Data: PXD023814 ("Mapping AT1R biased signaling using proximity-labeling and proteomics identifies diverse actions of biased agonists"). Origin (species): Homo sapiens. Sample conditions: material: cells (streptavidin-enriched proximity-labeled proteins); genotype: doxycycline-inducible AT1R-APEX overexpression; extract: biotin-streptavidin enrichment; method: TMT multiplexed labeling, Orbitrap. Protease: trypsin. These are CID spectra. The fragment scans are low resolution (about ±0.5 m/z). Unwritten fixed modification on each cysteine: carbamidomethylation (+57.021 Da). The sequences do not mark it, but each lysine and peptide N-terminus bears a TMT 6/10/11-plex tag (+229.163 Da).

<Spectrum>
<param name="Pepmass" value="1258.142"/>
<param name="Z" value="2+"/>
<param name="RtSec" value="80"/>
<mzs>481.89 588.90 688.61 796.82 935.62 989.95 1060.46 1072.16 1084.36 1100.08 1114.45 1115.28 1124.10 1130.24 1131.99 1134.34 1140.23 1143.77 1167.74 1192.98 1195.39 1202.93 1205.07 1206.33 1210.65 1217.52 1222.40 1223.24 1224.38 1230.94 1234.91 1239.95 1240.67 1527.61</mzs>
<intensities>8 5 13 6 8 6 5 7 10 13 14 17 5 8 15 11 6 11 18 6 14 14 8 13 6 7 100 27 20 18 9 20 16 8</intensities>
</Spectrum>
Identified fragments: none made
Candidate: no reliable match
Observed mass: 2514.269 Da